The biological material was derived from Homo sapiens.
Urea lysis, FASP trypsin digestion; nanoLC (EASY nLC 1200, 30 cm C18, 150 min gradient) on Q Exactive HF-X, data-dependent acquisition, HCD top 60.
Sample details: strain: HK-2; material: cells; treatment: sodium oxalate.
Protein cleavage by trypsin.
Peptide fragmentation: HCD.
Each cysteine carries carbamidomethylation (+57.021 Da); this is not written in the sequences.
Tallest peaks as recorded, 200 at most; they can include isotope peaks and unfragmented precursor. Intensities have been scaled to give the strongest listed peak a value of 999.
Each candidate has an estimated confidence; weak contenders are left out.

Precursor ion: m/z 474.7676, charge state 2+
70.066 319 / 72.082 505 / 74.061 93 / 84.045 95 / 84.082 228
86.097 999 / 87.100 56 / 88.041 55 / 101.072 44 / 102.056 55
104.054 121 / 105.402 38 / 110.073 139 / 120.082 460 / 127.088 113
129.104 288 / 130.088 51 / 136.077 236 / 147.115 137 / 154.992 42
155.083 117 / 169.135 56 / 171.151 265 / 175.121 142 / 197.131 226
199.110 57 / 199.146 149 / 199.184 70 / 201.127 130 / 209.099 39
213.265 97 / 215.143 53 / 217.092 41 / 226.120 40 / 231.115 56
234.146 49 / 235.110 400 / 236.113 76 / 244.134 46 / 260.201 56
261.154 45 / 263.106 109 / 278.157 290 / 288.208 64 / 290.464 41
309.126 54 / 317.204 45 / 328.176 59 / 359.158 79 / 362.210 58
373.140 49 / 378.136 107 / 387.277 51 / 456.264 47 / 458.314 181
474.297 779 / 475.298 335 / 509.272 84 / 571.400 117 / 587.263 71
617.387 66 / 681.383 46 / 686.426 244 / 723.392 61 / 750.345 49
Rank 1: DFDIAVLR (0.99)
Modified residues: none; Elemental formula: C43H69N11O13; Calculated monoisotopic mass: 947.5076 Da; Species: Homo sapiens; Measured neutral mass: 947.521 Da; Order not shown by the fragments: D1-F2
Assignments: 72.082 -> V immonium; 86.097 -> L/I immonium; 87.100 -> L/I immonium iso1; 88.041 -> a1+; 120.082 -> F immonium; 175.121 -> y1+; 235.110 -> a2+; 236.113 -> a2+ iso1; 263.106 -> b2+; 288.208 -> y2+; 378.136 -> b3+; 387.277 -> y3+; 458.314 -> y4+; 571.400 -> y5+; 686.426 -> y6+